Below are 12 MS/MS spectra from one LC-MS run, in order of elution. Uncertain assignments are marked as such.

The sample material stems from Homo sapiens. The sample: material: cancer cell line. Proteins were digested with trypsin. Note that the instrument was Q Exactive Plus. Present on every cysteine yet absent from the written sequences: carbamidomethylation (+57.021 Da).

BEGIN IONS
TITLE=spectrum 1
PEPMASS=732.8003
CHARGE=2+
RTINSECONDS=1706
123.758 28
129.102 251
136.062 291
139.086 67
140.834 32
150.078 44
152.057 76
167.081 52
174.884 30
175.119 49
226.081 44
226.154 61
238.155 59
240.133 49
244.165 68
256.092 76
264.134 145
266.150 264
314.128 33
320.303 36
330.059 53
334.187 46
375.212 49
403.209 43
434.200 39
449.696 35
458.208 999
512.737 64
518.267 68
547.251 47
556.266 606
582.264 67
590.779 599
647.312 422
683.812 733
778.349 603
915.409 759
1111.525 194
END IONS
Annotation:
175.119	y1
518.267	y4
647.312	y5
778.349	y6
915.409	y7
458.208	y7(2+)
1111.525	y9
556.266	y9(2+)
449.696	y7-NH3(2+)
590.779	y10-H3PO4(2+)
256.092	b3-H3PO4
683.812	p-H3PO4(2+)
334.187	internal-PVH
Best hit: ADS[Phospho]PVHMEQQSR 99%

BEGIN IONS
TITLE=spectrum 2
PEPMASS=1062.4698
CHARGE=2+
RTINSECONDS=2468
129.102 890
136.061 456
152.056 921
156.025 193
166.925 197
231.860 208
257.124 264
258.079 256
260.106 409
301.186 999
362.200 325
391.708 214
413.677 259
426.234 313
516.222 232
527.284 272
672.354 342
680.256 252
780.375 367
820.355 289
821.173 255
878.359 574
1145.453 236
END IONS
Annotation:
301.186	y3
527.284	y5
878.359	y8
260.106	b2
516.222	b5
129.102	y1-H2O
780.375	y8-H3PO4
257.124	internal-QAG
Best hit: MQAGQISVQSSEPSS[Phospho]PEPGK 70%; alternatively MQAGQISVQSSEPS[Phospho]SPEPGK 15%

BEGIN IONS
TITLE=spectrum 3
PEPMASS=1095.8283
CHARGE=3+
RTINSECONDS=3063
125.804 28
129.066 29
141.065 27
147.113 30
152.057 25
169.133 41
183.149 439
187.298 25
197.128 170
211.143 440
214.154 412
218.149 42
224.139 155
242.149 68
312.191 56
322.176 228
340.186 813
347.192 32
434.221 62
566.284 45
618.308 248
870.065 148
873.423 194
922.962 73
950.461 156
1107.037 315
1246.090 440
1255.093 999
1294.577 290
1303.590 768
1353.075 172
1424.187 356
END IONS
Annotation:
147.113	y1
218.149	y2
347.192	y3
434.221	y4
618.308	y6
1353.075	y25(2+)
242.149	b2
873.423	y17-H3PO4(2+)
922.962	y18-H3PO4(2+)
224.139	b2-H2O
322.176	b3-NH3
214.154	a2
340.186	internal-PLE
566.284	internal-PLEPE
Best hit: QLPLEPES[Phospho]PSGQVGPRPAPPQEES[Phospho]PSSEAK 75%; alternatively QLPLEPESPS[Phospho]GQVGPRPAPPQEES[Phospho]PSSEAK 15%

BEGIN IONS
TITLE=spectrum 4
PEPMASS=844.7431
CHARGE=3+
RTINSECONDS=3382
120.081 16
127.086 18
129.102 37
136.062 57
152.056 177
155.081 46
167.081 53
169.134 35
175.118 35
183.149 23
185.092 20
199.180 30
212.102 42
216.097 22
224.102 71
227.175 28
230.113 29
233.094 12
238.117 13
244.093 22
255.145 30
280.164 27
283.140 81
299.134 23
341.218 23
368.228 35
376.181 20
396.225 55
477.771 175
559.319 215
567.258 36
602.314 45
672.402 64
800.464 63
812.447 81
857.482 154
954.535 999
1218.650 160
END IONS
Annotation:
175.118	y1
559.319	y5
280.164	y5(2+)
672.402	y6
800.464	y8
857.482	y9
954.535	y10
477.771	y10(2+)
233.094	b2
127.086	internal-GP-CO
155.081	internal-GP
167.081	internal-PS-H2O
185.092	internal-PS
212.102	internal-GPG
216.097	internal-SAG
230.113	internal-GTA
283.140	internal-PGGA
396.225	internal-PGGAL
Best hit: MTSS[Phospho]PVGPGTASAGPSLPGGALPTSVR 50%; alternatively MTS[Phospho]SPVGPGTASAGPSLPGGALPTSVR 15%; alternatively MTSSPVGPGTAS[Phospho]AGPSLPGGALPTSVR 10%; alternatively MTSSPVGPGTASAGPS[Phospho]LPGGALPTSVR 10%; alternatively another sequence or form 15%

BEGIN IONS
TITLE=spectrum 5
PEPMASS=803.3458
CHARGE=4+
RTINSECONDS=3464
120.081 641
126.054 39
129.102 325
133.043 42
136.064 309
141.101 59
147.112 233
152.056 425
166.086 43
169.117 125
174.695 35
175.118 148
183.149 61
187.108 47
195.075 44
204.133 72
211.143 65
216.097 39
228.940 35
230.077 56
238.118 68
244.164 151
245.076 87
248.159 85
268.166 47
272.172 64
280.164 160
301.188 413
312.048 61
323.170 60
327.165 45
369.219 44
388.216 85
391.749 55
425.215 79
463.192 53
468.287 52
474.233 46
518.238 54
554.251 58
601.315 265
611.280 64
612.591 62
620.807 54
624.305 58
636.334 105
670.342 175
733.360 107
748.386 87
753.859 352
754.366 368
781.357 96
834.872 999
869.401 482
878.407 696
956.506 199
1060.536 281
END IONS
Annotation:
147.112	y1
204.133	y2
301.188	y3
388.216	y4
636.334	y6
878.407	y16(2+)
129.102	y1-H2O
187.108	y2-NH3
869.401	y16-H2O(2+)
238.118	b3-H3PO4
120.081	imm. F
Best hit: AS[Phospho]PITNDGEDEFVPSDGLDKDEYTFSPGK 65%; alternatively ASPIT[Phospho]NDGEDEFVPSDGLDKDEYTFSPGK 10%; alternatively ASPITNDGEDEFVPS[Phospho]DGLDKDEYTFSPGK 10%

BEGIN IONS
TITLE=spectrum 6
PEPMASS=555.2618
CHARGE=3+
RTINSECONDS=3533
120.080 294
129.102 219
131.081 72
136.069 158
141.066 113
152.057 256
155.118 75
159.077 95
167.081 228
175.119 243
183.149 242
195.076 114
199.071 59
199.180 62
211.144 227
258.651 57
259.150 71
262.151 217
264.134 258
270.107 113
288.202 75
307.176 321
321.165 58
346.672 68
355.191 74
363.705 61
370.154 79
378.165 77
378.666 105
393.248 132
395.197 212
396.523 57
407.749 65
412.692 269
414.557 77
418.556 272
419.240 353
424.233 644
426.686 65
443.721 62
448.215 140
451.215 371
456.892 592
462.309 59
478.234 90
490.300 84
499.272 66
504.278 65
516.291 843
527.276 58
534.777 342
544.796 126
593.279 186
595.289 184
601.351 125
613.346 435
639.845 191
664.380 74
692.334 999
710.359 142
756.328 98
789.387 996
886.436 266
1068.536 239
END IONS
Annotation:
175.119	y1
262.151	y2
448.215	y4
595.289	y5
692.334	y6
346.672	y6(2+)
789.387	y7
395.197	y7(2+)
886.436	y8
443.721	y8(2+)
159.077	b2
478.234	y9-H3PO4(2+)
1068.536	y10-H3PO4
534.777	y10-H3PO4(2+)
639.845	y12-H3PO4(2+)
141.066	b2-H2O
270.107	b3-H2O
131.081	a2
120.080	imm. F
Best hit: ASEPLLS[Phospho]PPPFGESR 99%

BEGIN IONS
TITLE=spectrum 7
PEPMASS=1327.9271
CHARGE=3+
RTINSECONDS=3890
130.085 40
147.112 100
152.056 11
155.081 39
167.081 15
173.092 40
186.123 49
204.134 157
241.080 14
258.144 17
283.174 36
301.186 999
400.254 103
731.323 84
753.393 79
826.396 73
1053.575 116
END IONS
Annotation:
147.112	y1
204.134	y2
301.186	y3
400.254	y4
1053.575	y10
173.092	b2
731.323	b8
130.085	y1-NH3
186.123	y2-H2O
283.174	y3-H2O
155.081	b2-H2O
826.396	b9-H2O
258.144	internal-TGV
Best hit: TAGEDTGVIYPSVEDSQEVCTTSFSTS[Phospho]PPSQLMVPGK 30%; alternatively TAGEDTGVIYPSVEDSQEVCTTSFS[Phospho]TSPPSQLMVPGK 5%; alternatively another sequence or form 65%

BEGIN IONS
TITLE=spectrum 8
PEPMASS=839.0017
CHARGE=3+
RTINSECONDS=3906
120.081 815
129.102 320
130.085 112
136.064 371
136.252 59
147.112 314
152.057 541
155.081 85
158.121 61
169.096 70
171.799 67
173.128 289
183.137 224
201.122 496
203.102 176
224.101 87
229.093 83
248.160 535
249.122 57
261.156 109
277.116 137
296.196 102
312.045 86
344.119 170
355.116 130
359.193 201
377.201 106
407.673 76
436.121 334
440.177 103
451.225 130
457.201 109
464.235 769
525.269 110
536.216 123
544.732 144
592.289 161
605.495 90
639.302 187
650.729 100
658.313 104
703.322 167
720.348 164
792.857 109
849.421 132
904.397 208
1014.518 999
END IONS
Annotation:
147.112	y1
248.160	y2
377.201	y3
464.235	y4
592.289	y5
720.348	y6
201.122	b2
129.102	y1-H2O
130.085	y1-NH3
359.193	y3-H2O
703.322	y6-NH3
904.397	y8-H3PO4
650.729	y11-H3PO4(2+)
296.196	b3-H2O
525.269	b5-NH3
639.302	b6-H2O
173.128	a2
229.093	internal-NN
249.122	internal-FE-CO
261.156	internal-IF
277.116	internal-FE
344.119	internal-NND
457.201	internal-LNND
120.081	imm. F
Best hit: LSLNNDIFEANS[Phospho]DS[Phospho]DQQSETK 85%; alternatively another sequence or form 15%

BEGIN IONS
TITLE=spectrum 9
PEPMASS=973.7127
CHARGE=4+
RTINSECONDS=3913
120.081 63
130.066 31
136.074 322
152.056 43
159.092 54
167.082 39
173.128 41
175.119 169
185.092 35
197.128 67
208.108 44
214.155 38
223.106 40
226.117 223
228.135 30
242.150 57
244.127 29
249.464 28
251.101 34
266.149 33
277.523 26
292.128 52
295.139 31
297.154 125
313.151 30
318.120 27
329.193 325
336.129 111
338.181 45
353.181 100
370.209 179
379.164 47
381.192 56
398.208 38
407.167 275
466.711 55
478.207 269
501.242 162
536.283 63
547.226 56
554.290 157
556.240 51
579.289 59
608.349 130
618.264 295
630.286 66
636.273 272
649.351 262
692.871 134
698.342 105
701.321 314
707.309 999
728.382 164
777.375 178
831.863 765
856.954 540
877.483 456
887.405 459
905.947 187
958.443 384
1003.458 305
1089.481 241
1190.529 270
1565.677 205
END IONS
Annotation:
175.119	y1
329.193	y3
698.342	y13(2+)
777.375	y15(2+)
905.947	y18(2+)
242.150	b2
370.209	b3
554.290	b5
608.349	y6-H3PO4
877.483	y9-H3PO4
958.443	y9-NH3
649.351	y13-H3PO4(2+)
692.871	y14-H3PO4(2+)
728.382	y15-H3PO4(2+)
856.954	y18-H3PO4(2+)
353.181	b3-NH3
536.283	b5-H2O
214.155	a2
295.139	internal-QPS-H2O
313.151	internal-QPS
381.192	internal-PPW
136.074	imm. Y
159.092	imm. W
Best hit: QIQPSPPWSYDQSYQYLGSIASPSVHPATPIS[Phospho]PGR 85%; alternatively another sequence or form 15%

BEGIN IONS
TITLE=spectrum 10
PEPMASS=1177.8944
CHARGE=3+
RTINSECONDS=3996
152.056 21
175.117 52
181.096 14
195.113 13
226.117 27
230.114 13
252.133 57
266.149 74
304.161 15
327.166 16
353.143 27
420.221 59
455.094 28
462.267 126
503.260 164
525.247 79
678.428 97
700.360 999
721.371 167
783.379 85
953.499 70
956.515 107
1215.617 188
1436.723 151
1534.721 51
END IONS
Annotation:
175.117	y1
304.161	y2
700.360	y6
1534.721	y14
525.247	b6
721.371	b8
1215.617	b14
953.499	y9-H3PO4
1436.723	y14-H3PO4
195.113	internal-PP
226.117	internal-PAG
230.114	internal-AGT
252.133	internal-PPG
266.149	internal-PPA
327.166	internal-PAGT
420.221	internal-PAPPG
462.267	internal-PPAPV
Best hit: GAMPPAPVPAGTPAPPGPATMMPDGTLGLT[Phospho]PPTTER 60%; alternatively another sequence or form 40%

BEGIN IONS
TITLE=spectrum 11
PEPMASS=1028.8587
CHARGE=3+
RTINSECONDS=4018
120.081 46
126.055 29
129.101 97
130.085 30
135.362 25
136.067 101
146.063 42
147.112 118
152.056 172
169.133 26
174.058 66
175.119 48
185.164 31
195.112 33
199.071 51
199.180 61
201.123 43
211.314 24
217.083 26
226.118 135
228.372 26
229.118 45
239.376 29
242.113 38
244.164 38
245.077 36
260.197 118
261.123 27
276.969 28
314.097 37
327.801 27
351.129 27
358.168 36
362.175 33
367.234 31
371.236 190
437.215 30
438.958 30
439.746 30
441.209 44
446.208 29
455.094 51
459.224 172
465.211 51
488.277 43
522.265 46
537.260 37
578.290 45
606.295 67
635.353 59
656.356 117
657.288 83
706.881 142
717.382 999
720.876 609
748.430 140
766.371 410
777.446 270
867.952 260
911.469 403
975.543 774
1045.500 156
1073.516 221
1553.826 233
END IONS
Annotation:
175.119	y1
371.236	y3
1073.516	y9
537.260	y9(2+)
766.371	y13(2+)
522.265	b5
635.353	b6
748.430	b7
656.356	b12(2+)
720.876	b13(2+)
1553.826	b14
439.746	y8-H3PO4(2+)
975.543	y9-H3PO4
488.277	y9-H3PO4(2+)
717.382	y13-H3PO4(2+)
185.164	a2
195.112	internal-PP
201.123	internal-LD-CO
229.118	internal-LD
261.123	internal-PY
459.224	internal-PPYT
465.211	internal-PTHE
578.290	internal-PTHEL
Best hit: VLGDHLLLDPTHELPPYTPPPMLS[Phospho]PVR 90%

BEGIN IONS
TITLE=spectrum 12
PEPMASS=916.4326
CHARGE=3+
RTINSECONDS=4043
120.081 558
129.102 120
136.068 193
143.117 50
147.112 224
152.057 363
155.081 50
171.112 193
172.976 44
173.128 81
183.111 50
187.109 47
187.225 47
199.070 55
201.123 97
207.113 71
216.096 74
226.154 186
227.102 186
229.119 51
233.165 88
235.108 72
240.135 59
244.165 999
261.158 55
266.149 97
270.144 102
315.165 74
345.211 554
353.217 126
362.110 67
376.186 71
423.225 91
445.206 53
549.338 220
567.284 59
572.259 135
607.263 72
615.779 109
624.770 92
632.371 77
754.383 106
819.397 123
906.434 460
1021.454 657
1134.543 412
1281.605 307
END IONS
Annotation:
147.112	y1
244.165	y2
345.211	y3
819.397	y7
906.434	y8
1021.454	y9
1134.543	y10
1281.605	y11
171.112	b2
129.102	y1-H2O
226.154	y2-H2O
445.206	y8-NH3(2+)
353.217	b4-H3PO4
549.338	b6-H3PO4
143.117	a2
173.128	internal-VT-CO
183.111	internal-VT-H2O
201.123	internal-VT
207.113	internal-SF-CO
229.119	internal-LD
233.165	internal-FL-CO
235.108	internal-SF
261.158	internal-FL
315.165	internal-NSL
362.110	internal-SCN
376.186	internal-FLD
120.081	imm. F
Best hit: VALS[Phospho]PVTENSTSLSFLDSCNSLTPK 75%; alternatively VALSPVTENSTS[Phospho]LSFLDSCNSLTPK 5%; alternatively another sequence or form 20%